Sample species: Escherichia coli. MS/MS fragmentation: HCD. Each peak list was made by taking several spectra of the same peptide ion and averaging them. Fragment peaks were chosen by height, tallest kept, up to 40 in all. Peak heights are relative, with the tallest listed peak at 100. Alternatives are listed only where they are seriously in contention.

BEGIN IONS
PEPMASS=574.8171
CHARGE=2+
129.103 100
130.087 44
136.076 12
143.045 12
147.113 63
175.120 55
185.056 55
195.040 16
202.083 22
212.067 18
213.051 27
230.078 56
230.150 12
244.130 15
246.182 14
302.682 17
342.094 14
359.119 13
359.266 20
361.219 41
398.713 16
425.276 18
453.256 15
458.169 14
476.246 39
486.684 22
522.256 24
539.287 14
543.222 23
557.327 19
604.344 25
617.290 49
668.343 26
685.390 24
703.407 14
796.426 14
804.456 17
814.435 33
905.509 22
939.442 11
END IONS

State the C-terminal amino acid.
That is arginine (R).

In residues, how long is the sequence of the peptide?
Length: 11 residues.

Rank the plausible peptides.
SGVTTVKDSVR [0.99]

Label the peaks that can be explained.
175.120 y1; 244.130 b3; 361.219 y3; 453.256 y8^2+; 476.246 y4; 604.344 y5; 685.390 y6-H2O; 703.407 y6; 804.456 y7; 905.509 y8

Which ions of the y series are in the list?
y1, y3, y4, y5, y6, y7 and y8.